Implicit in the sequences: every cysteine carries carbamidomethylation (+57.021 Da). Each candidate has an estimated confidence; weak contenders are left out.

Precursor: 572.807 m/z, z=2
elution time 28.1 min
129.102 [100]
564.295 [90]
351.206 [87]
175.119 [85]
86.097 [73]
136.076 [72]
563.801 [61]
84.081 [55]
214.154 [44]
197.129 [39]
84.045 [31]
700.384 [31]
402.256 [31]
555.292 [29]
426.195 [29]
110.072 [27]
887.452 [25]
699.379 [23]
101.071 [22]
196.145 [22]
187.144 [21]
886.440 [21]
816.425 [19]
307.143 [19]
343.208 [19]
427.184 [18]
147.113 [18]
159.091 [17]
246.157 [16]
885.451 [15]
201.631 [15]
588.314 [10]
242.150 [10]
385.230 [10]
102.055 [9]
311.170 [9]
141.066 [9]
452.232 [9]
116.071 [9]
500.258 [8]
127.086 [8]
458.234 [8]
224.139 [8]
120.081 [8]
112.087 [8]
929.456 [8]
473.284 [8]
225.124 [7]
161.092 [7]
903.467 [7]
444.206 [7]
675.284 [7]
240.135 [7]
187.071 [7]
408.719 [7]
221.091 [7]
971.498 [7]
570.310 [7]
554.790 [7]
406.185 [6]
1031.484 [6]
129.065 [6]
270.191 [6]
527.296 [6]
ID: QLSDIADARR
Confidence in the match: 98%
Elemental formula: C46H81N17O17; Monoisotopic mass: 1143.5996 Da; Bond coverage: 6 of 9; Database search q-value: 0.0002; Neutral mass: 1143.599 Da; Residues the ladder does not order: Q1-L2, A6-D7, A8-R9
What each peak is:
129.102 [100] ?
564.295 [90] prec-NH3 2+
351.206 [87] y6 2+
175.119 [85] y1
86.097 [73] imm L/I
136.076 [72] ?
563.801 [61] prec-H2O 2+
84.081 [55] ?
214.154 [44] a2
197.129 [39] ?
84.045 [31] imm Q-NH3
700.384 [31] ?
402.256 [31] y3
555.292 [29] ?
426.195 [29] b4-H2O
110.072 [27] ?
887.452 [25] ?
699.379 [23] ?
101.071 [22] a1
196.145 [22] ?
187.144 [21] ?
886.440 [21] y8-NH3
816.425 [19] y7
307.143 [19] ?
343.208 [19] ?
427.184 [18] b4-NH3
147.113 [18] ?
159.091 [17] ?
246.157 [16] ?
885.451 [15] y8-H2O
201.631 [15] ?
588.314 [10] y5
242.150 [10] b2
385.230 [10] y3-NH3
102.055 [9] ?
311.170 [9] b3-H2O
141.066 [9] ?
452.232 [9] y8 2+
116.071 [9] ?
500.258 [8] y4-NH3
127.086 [8] ?
458.234 [8] ?
224.139 [8] b2-H2O
120.081 [8] ?
112.087 [8] imm R-NH3
929.456 [8] ?
473.284 [8] ?
225.124 [7] b2-NH3
161.092 [7] ?
903.467 [7] y8
444.206 [7] b4
675.284 [7] ?
240.135 [7] ?
187.071 [7] internal AD
408.719 [7] y7 2+
221.091 [7] ?
971.498 [7] ?
570.310 [7] y5-H2O
554.790 [7] ?
406.185 [6] ?
1031.484 [6] ?
129.065 [6] ?
270.191 [6] ?
527.296 [6] ?

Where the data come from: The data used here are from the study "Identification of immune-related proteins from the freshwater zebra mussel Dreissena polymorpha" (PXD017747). The sample comes from Dreissena polymorpha. Proteolysis was carried out with trypsin. The instrument in this experiment was Q Exactive HF.